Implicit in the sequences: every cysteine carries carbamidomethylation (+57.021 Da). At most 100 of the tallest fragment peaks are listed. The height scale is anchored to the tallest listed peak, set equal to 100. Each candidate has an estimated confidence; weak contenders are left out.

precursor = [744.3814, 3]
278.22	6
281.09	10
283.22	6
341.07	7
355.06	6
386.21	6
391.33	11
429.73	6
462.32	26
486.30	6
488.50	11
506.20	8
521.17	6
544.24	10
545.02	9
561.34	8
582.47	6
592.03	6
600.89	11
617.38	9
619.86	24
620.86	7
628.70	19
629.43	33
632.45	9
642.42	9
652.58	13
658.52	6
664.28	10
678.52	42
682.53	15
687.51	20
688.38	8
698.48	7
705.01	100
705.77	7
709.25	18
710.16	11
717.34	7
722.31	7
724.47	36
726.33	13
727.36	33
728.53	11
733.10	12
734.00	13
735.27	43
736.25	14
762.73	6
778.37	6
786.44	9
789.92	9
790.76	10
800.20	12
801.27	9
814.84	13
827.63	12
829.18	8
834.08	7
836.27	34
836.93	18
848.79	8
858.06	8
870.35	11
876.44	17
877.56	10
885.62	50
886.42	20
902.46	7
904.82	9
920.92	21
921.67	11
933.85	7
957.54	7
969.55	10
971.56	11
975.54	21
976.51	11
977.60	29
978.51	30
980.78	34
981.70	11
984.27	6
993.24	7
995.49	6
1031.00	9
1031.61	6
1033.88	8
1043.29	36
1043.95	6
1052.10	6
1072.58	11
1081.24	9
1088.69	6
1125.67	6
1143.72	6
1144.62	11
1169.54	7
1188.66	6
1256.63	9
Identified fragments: y2 +MK (278.22) | y3 +L (391.33) | y4 +A (462.32) | y5 +V (561.34) | y6 +A (632.45) | y8 +DE (876.44) | y9 +V (975.54) | y9²⁺ (488.50) | y10 +L (1088.69) | y18²⁺ (980.78) | y19²⁺ +T (1031.00) | b10 (1072.58) | b11 +A (1143.72) | b12 +L (1256.63) | b12²⁺ (628.70) | b13²⁺ +V (678.52) | b16²⁺ +DEA (836.27) | b17²⁺ +V (885.62) | b18²⁺ +A (920.92) | b19²⁺ +L (977.60) | b20²⁺ +M (1043.29) | y9-H2O (957.54) | b12-H2O²⁺ (619.86) | y8 iso1 (877.56) | y9 iso1 (976.51)
Top candidate: AVTPEMAKDEALVDEAVALMK
Conf.: 99%
Alternative assignments: none close
Chemical formula: C96H163N23O33S2 | Calculated mass: 2230.1225 Da | Precursor error: -0.1 ppm | Intensity explained: 34% | Cleavages seen: 12 of 20 | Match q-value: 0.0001 | Order not fixed by the main ion series: A1-V2, P4-E10, D14-E15

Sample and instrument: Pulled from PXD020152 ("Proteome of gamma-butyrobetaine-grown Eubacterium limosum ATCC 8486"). Derived from Eubacterium limosum. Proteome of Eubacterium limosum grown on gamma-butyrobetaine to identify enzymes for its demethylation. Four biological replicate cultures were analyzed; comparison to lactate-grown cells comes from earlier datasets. Sample details: strain: ATCC 8486; genome: CP019962.1; material: cells; treatment: gamma-butyrobetaine as growth substrate; dose: 50 mM; medium: defined anaerobic low salt medium. Digestion was done with trypsin. Acquired on Orbitrap Fusion. MS2 resolution: low (0.5 m/z tolerance).